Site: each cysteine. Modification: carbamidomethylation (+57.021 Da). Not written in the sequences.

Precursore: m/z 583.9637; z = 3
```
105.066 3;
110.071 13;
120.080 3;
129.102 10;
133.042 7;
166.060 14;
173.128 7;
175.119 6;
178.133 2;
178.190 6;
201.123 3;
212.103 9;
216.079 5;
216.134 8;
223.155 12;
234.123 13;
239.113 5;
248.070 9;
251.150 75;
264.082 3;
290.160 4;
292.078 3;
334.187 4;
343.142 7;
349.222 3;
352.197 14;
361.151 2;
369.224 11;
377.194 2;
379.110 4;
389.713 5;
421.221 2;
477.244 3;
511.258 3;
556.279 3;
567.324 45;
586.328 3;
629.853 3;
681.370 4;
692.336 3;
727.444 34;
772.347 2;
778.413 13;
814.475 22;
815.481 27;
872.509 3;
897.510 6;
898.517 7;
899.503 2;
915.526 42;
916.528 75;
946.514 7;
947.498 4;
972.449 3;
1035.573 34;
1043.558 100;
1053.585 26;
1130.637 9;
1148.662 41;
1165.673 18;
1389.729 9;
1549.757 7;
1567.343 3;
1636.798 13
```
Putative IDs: {"ISCMSKPPAPNPTPPR": "99%"}
Mods: only the fixed ones
Calculated monoisotopic mass: 1748.8702 Da
Error: -0.5 ppm
Matched intensity: 33%
Bonds covered: 12 of 15
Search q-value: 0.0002
Order not shown by the fragments: P8-A9, P12-T13
Assigned peaks:
```
105.066 3 [?];
110.071 13 [?];
120.080 3 [?];
129.102 10 [?];
133.042 7 [C(cam) immonium];
166.060 14 [?];
173.128 7 [a(2)];
175.119 6 [y(1)];
178.133 2 [?];
178.190 6 [?];
201.123 3 [b(2)];
212.103 9 [?];
216.079 5 [?];
216.134 8 [?];
223.155 12 [?];
234.123 13 [?];
239.113 5 [?];
248.070 9 [?];
251.150 75 [?];
264.082 3 [?];
290.160 4 [?];
292.078 3 [?];
334.187 4 [?];
343.142 7 [b(3)-H2O];
349.222 3 [?];
352.197 14 [y(3)-NH3];
361.151 2 [b(3)];
369.224 11 [y(3)];
377.194 2 [?];
379.110 4 [SCM internal];
389.713 5 [y(7)^2];
421.221 2 [?];
477.244 3 [PPAPN internal];
511.258 3 [?];
556.279 3 [?];
567.324 45 [y(5)];
586.328 3 [y(11)^2];
629.853 3 [y(12)^2];
681.370 4 [y(6)];
692.336 3 [?];
727.444 34 [?];
772.347 2 [?];
778.413 13 [y(7)];
814.475 22 [?];
815.481 27 [?];
872.509 3 [?];
897.510 6 [?];
898.517 7 [?];
899.503 2 [?];
915.526 42 [?];
916.528 75 [?];
946.514 7 [y(9)];
947.498 4 [?];
972.449 3 [b(9)];
1035.573 34 [?];
1043.558 100 [y(10)];
1053.585 26 [?];
1130.637 9 [?];
1148.662 41 [?];
1165.673 18 [?];
1389.729 9 [y(13)];
1549.757 7 [y(14)];
1567.343 3 [?];
1636.798 13 [y(15)]
```

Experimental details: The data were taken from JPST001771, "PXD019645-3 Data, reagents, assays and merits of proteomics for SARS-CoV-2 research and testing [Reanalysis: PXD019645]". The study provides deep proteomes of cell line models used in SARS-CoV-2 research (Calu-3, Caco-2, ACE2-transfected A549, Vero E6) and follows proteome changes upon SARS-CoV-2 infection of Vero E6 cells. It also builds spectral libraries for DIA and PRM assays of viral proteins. Sample conditions: material: cells. The protein sample was treated with trypsin for digestion. The data come from Orbitrap Fusion Lumos.